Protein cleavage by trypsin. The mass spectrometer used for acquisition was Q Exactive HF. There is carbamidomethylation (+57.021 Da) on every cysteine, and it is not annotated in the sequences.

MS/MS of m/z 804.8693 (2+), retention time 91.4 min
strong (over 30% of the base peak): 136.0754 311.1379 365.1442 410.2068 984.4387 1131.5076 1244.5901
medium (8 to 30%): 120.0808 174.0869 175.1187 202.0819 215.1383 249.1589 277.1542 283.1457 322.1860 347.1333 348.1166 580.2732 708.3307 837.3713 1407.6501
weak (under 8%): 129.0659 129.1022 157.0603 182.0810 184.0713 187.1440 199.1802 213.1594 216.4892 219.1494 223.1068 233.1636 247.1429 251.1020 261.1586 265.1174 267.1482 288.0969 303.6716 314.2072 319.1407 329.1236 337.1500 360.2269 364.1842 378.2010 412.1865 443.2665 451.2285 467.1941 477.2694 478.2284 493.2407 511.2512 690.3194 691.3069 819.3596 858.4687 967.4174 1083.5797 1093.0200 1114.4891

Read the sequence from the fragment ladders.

Precursor neutral mass is 1607.724 Da (m/z 804.8693, charge state 2+).

Reading the y ions from the C-terminus, with water plus a proton (19.018) as the start:
y1 175.1187: +156.1009 = R
y2 322.1860: +147.0673 = F
y3 451.2285: +129.0425 = E
y4 580.2732: +129.0447 = E
y5 708.3307: +128.0575 = Q
y6 837.3713: +129.0406 = E
y7 984.4387: +147.0674 = F
y8 1131.5076: +147.0689 = F
y9 1244.5901: +113.0825 = L/I
y10 1407.6501: +163.0600 = Y
Remaining mass between the last y ion and MH+: 201.08 = possibly N + S

b ladder from the N-terminus, baseline proton = 1.007:
b2 202.0819: +201.0746 = possibly N + S
b3 365.1442: +163.0623 = Y
b4 478.2284: +113.0842 = L/I

What the steps support is [201.0746 Da]YLFFEQEEFR; they leave the rest open. L = Leu or Ile.

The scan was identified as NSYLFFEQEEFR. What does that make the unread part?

201.0746 Da is NS, whose residues add up to 201.075.
Whole peptide: calculated 1607.726 Da, measured 1607.724.

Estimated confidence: firm, 99%
Assignments:
| m/z | ion |
|---|---|
| 120.0808 | immonium F |
| 136.0754 | immonium Y |
| 174.0869 | a2 |
| 175.1187 | y1 |
| 184.0713 | b2-H2O |
| 202.0819 | b2 |
| 223.1068 | internal SY-CO |
| 233.1636 | internal LF-CO |
| 249.1589 | internal YL-CO |
| 251.1020 | internal SY |
| 261.1586 | internal LF |
| 277.1542 | internal YL |
| 322.1860 | y2 |
| 337.1500 | a3 |
| 347.1333 | b3-H2O |
| 348.1166 | b3-NH3 |
| 364.1842 | internal SYL |
| 365.1442 | b3 |
| 451.2285 | y3 |
| 478.2284 | b4 |
| 511.2512 | internal SYLF |
| 580.2732 | y4 |
| 690.3194 | y5-H2O |
| 691.3069 | y5-NH3 |
| 708.3307 | y5 |
| 819.3596 | y6-H2O |
| 837.3713 | y6 |
| 967.4174 | y7-NH3 |
| 984.4387 | y7 |
| 1114.4891 | y8-NH3 |
| 1131.5076 | y8 |
| 1244.5901 | y9 |
| 1407.6501 | y10 |